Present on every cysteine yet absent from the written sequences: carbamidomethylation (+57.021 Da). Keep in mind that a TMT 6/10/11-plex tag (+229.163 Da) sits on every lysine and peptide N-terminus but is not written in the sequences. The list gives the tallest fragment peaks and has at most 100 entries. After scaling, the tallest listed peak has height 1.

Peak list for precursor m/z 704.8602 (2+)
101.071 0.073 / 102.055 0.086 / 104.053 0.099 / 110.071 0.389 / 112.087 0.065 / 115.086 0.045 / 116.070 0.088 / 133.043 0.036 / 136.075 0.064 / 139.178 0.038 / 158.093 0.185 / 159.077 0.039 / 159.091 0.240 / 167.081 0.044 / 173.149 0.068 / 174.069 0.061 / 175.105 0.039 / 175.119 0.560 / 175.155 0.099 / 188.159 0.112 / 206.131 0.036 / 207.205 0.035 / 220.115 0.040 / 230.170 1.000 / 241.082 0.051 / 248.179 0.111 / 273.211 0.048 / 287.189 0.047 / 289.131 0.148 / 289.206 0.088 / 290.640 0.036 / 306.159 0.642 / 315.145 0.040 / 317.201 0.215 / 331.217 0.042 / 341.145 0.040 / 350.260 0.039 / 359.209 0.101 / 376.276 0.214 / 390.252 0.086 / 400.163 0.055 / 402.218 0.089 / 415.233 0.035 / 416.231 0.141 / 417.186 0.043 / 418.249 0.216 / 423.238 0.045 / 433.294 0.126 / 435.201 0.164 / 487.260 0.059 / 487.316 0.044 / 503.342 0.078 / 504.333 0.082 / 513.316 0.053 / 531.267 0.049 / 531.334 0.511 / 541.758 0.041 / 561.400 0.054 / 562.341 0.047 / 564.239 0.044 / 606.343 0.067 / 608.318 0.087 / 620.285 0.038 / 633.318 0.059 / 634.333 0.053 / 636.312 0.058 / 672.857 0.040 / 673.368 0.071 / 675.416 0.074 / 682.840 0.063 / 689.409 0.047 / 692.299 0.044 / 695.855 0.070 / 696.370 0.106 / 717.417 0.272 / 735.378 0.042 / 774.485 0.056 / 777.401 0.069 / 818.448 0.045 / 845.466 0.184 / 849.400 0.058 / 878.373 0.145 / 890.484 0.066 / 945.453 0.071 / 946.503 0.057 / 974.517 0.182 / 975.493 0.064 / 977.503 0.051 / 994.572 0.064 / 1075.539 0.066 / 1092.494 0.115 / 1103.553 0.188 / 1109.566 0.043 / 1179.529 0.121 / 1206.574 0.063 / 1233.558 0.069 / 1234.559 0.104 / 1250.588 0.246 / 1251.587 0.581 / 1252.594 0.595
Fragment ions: 175.119 y1 | 306.159 y2 | 435.201 y3 | 564.239 y4 | 692.299 y5 | 878.373 y6 | 1092.494 y8 | 317.201 b1 | 418.249 b2 | 531.334 b3 | 717.417 b4 | 845.466 b5 | 974.517 b6 | 1103.553 b7 | 158.093 y1-NH3 | 289.131 y2-NH3 | 417.186 y3-H2O | 513.316 b3-H2O | 289.206 a1 | 390.252 a2 | 503.342 a3 | 695.855 parent-H2O++ | 101.071 imm Q | 102.055 imm E | 104.053 imm M | 112.087 imm R-NH3 | 159.091 imm W | 230.170 whole tag
What it could be:
  STLWQEEMR, 0.99
Modified residues: only the fixed ones | Formula: C58[13C]4H98N15[15N]O19S | Theoretical neutral mass: 1407.7019 Da | Error: +2.8 ppm | Share of listed intensity explained: 48% | Cleavages seen: 8 of 8 | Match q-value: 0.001 | Order taken from the database: none

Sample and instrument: The sample is from Gallus gallus. Sample conditions: strain: specific-pathogen-free chicken; material: bursa of Fabricius; fraction: 8. The digest was prepared with trypsin. Recorded with HCD fragmentation (instrument: Q Exactive Plus).